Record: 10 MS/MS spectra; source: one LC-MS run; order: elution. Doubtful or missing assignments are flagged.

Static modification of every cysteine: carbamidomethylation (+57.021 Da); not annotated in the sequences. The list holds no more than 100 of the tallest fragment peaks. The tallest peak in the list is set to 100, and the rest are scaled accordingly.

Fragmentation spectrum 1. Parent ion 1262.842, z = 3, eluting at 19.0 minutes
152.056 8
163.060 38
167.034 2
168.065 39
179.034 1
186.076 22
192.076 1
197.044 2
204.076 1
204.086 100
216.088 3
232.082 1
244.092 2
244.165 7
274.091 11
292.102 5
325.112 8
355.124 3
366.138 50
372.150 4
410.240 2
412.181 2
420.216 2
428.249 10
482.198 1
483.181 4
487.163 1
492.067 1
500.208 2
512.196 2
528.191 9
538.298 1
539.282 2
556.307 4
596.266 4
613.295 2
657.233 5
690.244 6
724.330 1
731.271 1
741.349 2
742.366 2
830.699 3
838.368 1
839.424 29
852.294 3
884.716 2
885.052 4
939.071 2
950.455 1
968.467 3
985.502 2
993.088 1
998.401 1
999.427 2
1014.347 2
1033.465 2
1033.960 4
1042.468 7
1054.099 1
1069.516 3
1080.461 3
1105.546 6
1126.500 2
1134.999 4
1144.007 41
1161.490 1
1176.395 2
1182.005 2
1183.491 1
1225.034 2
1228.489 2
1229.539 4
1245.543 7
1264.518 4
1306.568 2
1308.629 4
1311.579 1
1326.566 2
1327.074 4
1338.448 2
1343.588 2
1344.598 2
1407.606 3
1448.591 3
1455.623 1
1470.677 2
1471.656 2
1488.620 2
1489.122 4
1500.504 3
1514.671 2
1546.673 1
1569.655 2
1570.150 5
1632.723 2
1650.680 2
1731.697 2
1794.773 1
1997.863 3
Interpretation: QDQQLQNCTEPGEQPSPK with an N-glycan of about 1703 Da, composition not settled (prob. 90%)
Peaks accounted for: y2+ (244.165); y4+ (428.249); y5+ (556.307); y7+ (742.366); y8+ (839.424); y8++ (420.216); y9+ (968.467); y10+ (1069.516); y11+ (1229.539); y12+ (1343.588); y13+ (1471.656); b2+ (244.092); b3+ (372.150); b4+ (500.208); b5+ (613.295); b6+ (741.349); y4-H2O+ (410.240); y5-H2O+ (538.298); y5-NH3+ (539.282); y9-H2O+ (950.455); y12-NH3+ (1326.566); b3-NH3+ (355.124); b4-H2O+ (482.198); b4-NH3+ (483.181); b5-NH3+ (596.266); b6-NH3+ (724.330); b7-NH3+ (838.368); b8-NH3+ (998.401); b10-NH3+ (1228.489); oxonium HexNAc-2H2O (168.065); oxonium HexNAc-H2O (186.076); oxonium HexNAc (204.086); oxonium HexHexNAc (366.138); oxonium Hex2HexNAc (528.191); Y2+++ (830.699); Y3+++ (884.716); Y0++ (1042.468); Y1++ (1144.007); Y2++ (1245.543); Y4++ (1407.606); Y5++ (1488.620); internal-PGEQ (412.181); Y3+++ M+1 (885.052); y12+ M+1 (1344.598); Y5++ M+1 (1489.122)

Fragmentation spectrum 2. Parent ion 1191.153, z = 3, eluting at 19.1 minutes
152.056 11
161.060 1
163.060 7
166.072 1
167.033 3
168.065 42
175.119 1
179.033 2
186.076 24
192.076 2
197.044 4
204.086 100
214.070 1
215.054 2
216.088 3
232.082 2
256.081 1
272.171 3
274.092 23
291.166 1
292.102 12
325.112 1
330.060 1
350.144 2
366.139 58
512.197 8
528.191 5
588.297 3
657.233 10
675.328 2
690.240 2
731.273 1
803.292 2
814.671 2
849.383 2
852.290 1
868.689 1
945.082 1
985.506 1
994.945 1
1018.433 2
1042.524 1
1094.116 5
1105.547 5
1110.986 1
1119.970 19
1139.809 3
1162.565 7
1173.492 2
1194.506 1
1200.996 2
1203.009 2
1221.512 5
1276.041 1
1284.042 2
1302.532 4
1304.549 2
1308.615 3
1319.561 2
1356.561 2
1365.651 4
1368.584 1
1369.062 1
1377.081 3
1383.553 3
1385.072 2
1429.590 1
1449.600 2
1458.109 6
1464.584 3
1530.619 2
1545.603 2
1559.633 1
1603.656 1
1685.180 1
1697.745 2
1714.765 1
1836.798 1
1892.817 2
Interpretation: ENGTDTVQEEEESPAEGSK with an N-glycan of about 1534 Da, composition not settled, taking the precursor as the M+2 isotope peak (prob. 90%)
Peaks accounted for: y3+ (291.166); y6+ (588.297); y7+ (675.328); y12+ (1319.561); b14+ (1545.603); y11-H2O+ (1173.492); y12-NH3+ (1302.532); oxonium HexNAc-2H2O (168.065); oxonium HexNAc-H2O (186.076); oxonium HexNAc (204.086); oxonium HexHexNAc (366.139); oxonium HexHexNAcFuc (512.197); oxonium Hex2HexNAc (528.191); Y2+++ (814.671); Y3+++ (868.689); Y0++ (1018.433); Y1++ (1119.970); Y2++ (1221.512); Y4++ (1383.553); Y5++ (1464.584)

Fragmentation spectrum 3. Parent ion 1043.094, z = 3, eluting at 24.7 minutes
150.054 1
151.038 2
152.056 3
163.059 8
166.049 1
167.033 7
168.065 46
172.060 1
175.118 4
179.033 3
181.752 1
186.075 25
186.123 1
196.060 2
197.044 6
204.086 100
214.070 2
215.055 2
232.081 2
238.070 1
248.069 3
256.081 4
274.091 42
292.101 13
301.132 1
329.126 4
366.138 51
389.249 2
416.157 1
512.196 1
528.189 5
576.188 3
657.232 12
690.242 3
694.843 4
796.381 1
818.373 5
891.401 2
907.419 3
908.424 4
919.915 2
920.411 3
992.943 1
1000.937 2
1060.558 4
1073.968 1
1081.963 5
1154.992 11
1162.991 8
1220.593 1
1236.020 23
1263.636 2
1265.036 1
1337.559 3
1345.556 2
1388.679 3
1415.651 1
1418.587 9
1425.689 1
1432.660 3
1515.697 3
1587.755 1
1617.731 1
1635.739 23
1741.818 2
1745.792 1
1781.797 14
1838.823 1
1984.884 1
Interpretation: SCPACPGSN[Glycan:HexNAc3Hex4Fuc1NeuAc1]ITIR (prob. 90%)
Peaks accounted for: y1+ (175.118); y3+ (389.249); b2+ (248.069); b4+ (416.157); b5+ (576.188); y3-H2O++ (186.123); oxonium HexNAc-2H2O (168.065); oxonium HexNAc-H2O (186.075); oxonium HexNAc (204.086); oxonium NeuAc-H2O (274.091); oxonium NeuAc (292.101); oxonium HexHexNAc (366.138); oxonium HexHexNAcFuc (512.196); oxonium Hex2HexNAc (528.189); oxonium HexHexNAcNeuAc (657.232); Y1++ (818.373); Y1+Fuc++ (891.401); Y2++ (919.915); Y2+Fuc++ (992.943); Y3++ (1000.937); Y4++ (1081.963); Y5++ (1162.991); Y0+ (1432.660); Y1+ (1635.739); Y1+Fuc+ (1781.797); Y2+ (1838.823); Y2+Fuc+ (1984.884); internal-CPA (329.126); Y2++ M+1 (920.411)

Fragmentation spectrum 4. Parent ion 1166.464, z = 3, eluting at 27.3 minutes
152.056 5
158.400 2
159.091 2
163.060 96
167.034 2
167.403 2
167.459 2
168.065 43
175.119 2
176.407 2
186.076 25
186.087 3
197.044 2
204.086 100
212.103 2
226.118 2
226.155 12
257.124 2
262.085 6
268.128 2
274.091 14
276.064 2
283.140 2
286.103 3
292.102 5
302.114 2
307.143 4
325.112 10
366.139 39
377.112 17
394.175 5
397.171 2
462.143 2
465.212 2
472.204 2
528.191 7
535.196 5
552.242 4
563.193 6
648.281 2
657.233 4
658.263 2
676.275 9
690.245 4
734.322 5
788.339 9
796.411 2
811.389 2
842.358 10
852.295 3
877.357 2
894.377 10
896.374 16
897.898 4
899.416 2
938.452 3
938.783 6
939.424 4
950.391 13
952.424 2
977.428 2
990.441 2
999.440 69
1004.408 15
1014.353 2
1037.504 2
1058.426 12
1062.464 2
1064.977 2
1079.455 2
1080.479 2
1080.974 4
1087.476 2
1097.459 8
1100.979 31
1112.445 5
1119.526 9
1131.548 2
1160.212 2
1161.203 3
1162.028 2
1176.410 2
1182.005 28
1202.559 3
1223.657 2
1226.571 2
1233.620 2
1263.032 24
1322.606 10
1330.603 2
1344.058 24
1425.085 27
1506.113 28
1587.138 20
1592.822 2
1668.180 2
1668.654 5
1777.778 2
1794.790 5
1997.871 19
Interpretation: TCDWLPKPNMSASCK carrying about 1703 Da of N-glycan of unsettled composition (prob. 90%)
Peaks accounted for: y2+ (307.143); y3+ (394.175); y4+ (465.212); y5+ (552.242); y8+ (894.377); y10+ (1119.526); b2+ (262.085); b3+ (377.112); b4+ (563.193); b5+ (676.275); y8-NH3+ (877.357); b5-H2O+ (658.263); a4+ (535.196); a5+ (648.281); oxonium HexNAc-2H2O (168.065); oxonium HexNAc-H2O (186.076); oxonium HexNAc (204.086); oxonium HexHexNAc (366.139); oxonium Hex2HexNAc (528.191); Y2+++ (734.322); Y3+++ (788.339); Y4+++ (842.358); Y5+++ (896.374); Y0++ (897.898); Y1++ (999.440); Y2++ (1100.979); Y3++ (1182.005); Y4++ (1263.032); Y5++ (1344.058); Y0+ (1794.790); Y1+ (1997.871); internal-PN (212.103); internal-PK (226.155); internal-CD (276.064); internal-DW (302.114); internal-CDW (462.143); W immonium (159.091)

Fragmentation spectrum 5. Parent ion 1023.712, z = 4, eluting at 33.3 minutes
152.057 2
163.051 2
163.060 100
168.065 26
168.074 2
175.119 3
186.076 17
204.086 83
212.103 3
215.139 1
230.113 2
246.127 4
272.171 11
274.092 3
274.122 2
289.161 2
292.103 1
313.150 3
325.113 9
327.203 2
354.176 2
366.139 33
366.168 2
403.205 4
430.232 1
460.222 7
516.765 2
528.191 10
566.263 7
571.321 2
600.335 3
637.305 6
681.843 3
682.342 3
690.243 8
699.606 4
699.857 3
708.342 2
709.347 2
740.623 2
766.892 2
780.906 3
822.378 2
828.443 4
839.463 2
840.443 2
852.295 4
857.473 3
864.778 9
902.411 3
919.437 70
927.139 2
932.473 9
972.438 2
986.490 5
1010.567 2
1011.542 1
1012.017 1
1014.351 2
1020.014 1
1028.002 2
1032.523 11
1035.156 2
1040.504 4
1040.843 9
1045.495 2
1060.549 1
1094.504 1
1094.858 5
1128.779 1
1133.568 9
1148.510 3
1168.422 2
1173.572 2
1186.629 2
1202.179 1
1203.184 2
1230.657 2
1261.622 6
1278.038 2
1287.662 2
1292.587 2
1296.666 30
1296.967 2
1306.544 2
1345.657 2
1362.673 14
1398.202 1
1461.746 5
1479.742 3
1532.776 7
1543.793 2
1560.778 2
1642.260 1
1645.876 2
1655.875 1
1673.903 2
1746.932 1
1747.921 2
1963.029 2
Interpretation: VNLTTNTIAVTQTLPNAAYNNR with an N-glycan of about 1703 Da, composition not settled (prob. 90%)
Peaks accounted for: y1+ (175.119); y2+ (289.161); y3+ (403.205); y4+ (566.263); y5+ (637.305); y6+ (708.342); y7+ (822.378); y8+ (919.437); y8++ (460.222); y9+ (1032.523); y9++ (516.765); y10+ (1133.568); y11+ (1261.622); y12+ (1362.673); y12++ (681.843); y13+ (1461.746); y14+ (1532.776); y14++ (766.892); y15+ (1645.876); b3+ (327.203); b8+ (857.473); y8-NH3+ (902.411); y12-NH3+ (1345.657); b8-H2O+ (839.463); b8-NH3+ (840.443); oxonium HexNAc-2H2O (168.065); oxonium HexNAc-H2O (186.076); oxonium HexNAc (204.086); oxonium HexHexNAc (366.139); oxonium Hex2HexNAc (528.191); Y2++++ (699.606); Y1+++ (864.778); Y2+++ (932.473); Y3+++ (986.490); Y4+++ (1040.504); Y1++ (1296.666); Y2++ (1398.202); internal-PN (212.103); internal-LT (215.139); internal-TQ (230.113); internal-PNAA (354.176); internal-NLTT (430.232); y12++ M+1 (682.342); Y2++++ M+1 (699.857); Y4+++ M+1 (1040.843)

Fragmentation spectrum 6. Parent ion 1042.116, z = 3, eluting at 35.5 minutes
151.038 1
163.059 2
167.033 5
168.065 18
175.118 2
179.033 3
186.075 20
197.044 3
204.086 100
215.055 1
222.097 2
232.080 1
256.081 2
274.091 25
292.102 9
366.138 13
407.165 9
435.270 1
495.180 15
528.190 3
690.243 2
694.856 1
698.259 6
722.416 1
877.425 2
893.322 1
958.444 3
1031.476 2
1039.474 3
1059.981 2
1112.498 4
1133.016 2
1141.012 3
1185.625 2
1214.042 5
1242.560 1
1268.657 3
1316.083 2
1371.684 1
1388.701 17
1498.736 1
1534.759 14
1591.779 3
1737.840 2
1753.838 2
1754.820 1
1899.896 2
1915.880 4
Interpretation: SYN[Glycan:HexNAc5Hex3Fuc1NeuAc1]VTSVLFR (prob. 90%)
Peaks accounted for: y1+ (175.118); y3+ (435.270); y6+ (722.416); oxonium HexNAc-2H2O (168.065); oxonium HexNAc-H2O (186.075); oxonium HexNAc (204.086); oxonium NeuAc-H2O (274.091); oxonium NeuAc (292.102); oxonium HexHexNAc (366.138); oxonium Hex2HexNAc (528.190); Y1++ (694.856); Y3++ (877.425); Y4++ (958.444); Y5++ (1039.474); Y0+ (1185.625); Y1+ (1388.701); Y1+Fuc+ (1534.759); Y2+ (1591.779); Y2+Fuc+ (1737.840); Y3+ (1753.838); Y4+ (1915.880)

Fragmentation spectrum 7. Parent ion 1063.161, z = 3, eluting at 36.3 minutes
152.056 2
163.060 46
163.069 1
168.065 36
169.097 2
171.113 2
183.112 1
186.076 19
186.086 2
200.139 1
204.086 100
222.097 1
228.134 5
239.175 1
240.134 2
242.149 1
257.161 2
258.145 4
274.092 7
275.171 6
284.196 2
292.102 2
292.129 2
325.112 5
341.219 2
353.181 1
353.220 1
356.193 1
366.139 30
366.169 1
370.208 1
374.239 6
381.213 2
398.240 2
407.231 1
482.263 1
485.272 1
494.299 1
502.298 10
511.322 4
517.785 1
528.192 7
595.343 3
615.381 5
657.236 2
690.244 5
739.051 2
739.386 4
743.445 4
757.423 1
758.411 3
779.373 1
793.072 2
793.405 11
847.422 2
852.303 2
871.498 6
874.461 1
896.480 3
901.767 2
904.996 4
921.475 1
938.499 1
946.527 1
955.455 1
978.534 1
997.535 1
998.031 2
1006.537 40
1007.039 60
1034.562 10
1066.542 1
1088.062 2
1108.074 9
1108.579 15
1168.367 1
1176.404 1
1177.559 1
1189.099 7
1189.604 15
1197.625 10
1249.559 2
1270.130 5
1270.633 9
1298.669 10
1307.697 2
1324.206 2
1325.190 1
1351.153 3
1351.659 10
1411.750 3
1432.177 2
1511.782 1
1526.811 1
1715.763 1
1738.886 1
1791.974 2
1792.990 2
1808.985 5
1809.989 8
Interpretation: GLLNLTYYQQIQVQK with an N-glycan of about 1378 Da, composition not settled (prob. 90%)
Peaks accounted for: y2+ (275.171); y3+ (374.239); y4+ (502.298); y5+ (615.381); y6+ (743.445); y7+ (871.498); y8+ (1034.562); y8++ (517.785); y9+ (1197.625); y10+ (1298.669); y11+ (1411.750); b2+ (171.113); b3+ (284.196); b4+ (398.240); b5+ (511.322); b8+ (938.499); b11+ (1307.697); y2-H2O+ (257.161); y2-NH3+ (258.145); y4-NH3+ (485.272); b4-NH3+ (381.213); b5-NH3+ (494.299); b6-NH3+ (595.343); b7-H2O+ (757.423); b7-NH3+ (758.411); b8-NH3+ (921.475); oxonium HexNAc-2H2O (168.065); oxonium HexNAc-H2O (186.076); oxonium HexNAc (204.086); oxonium HexHexNAc (366.139); oxonium Hex2HexNAc (528.192); Y2+++ (739.051); Y3+++ (793.072); Y0++ (904.996); Y1++ (1006.537); Y2++ (1108.074); Y3++ (1189.099); Y4++ (1270.130); Y5++ (1351.153); Y0+ (1808.985); internal-LN-CO (200.139); internal-LN (228.134); internal-QI (242.149); internal-YQ (292.129); internal-LLN (341.219); internal-QVQ (356.193); internal-QQI (370.208); Y2+++ M+1 (739.386); Y1++ M+1 (1007.039); Y2++ M+1 (1108.579); Y3++ M+1 (1189.604); Y4++ M+1 (1270.633); Y0+ M+1 (1809.989)

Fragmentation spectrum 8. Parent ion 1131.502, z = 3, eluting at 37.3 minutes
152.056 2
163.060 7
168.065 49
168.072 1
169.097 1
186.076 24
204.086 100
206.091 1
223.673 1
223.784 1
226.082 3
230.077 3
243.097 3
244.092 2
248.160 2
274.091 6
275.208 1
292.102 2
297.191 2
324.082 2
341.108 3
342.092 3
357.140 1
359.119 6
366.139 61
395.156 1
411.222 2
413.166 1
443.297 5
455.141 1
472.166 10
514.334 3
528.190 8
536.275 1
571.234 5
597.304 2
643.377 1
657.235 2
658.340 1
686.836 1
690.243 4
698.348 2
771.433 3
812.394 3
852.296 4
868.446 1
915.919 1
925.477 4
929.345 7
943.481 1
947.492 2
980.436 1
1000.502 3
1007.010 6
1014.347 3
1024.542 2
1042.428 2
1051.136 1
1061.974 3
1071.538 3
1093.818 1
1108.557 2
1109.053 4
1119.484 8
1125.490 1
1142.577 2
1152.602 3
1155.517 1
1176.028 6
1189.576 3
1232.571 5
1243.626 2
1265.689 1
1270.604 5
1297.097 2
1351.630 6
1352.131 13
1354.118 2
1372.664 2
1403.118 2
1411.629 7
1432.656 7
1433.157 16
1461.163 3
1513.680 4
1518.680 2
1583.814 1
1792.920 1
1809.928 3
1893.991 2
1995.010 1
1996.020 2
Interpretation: LNDTTLQVLNTWYTK, glycosylated (about 1582 Da of glycan, composition uncertain), taking the precursor as the M+1 isotope peak (prob. 90%)
Peaks accounted for: y2+ (248.160); y3+ (411.222); y4+ (597.304); y5+ (698.348); y6+ (812.394); y7+ (925.477); y8+ (1024.542); y9+ (1152.602); y10+ (1265.689); b6+ (658.340); b8-NH3+ (868.446); oxonium HexNAc-2H2O (168.065); oxonium HexNAc-H2O (186.076); oxonium HexNAc (204.086); oxonium HexHexNAc (366.139); oxonium Hex2HexNAc (528.190); Y1++ (1007.010); Y2++ (1108.557); Y3++ (1189.576); Y4++ (1270.604); Y5++ (1351.630); Y0+ (1809.928); internal-ND (230.077); Y2++ M+1 (1109.053); Y5++ M+1 (1352.131)

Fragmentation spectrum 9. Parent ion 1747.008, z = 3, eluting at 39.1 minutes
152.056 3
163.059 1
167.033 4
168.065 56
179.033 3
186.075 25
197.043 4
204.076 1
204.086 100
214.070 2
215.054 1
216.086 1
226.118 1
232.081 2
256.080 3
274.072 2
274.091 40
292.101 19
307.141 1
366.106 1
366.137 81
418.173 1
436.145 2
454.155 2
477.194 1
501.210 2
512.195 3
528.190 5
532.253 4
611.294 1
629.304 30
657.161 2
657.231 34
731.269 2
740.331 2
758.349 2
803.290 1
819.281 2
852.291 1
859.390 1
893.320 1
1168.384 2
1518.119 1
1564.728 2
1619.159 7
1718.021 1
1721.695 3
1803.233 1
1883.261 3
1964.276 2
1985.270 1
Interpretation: unidentified

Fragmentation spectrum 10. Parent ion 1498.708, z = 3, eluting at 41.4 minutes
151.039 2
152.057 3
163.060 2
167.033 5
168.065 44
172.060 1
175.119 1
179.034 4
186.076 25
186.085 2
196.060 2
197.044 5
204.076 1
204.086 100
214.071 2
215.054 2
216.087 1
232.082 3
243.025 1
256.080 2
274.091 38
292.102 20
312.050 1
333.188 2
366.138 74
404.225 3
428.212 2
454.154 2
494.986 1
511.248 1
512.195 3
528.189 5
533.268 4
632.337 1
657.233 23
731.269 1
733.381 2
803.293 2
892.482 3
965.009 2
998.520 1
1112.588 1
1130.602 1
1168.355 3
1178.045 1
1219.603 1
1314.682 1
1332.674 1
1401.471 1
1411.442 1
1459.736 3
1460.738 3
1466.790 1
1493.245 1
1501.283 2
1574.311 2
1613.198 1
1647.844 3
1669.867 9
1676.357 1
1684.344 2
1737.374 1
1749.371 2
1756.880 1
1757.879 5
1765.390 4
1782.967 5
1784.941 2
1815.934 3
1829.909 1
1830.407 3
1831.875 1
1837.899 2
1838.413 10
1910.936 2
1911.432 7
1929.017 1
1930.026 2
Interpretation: no reliable match

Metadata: Proteins were digested with trypsin. Fragmentation | HCD.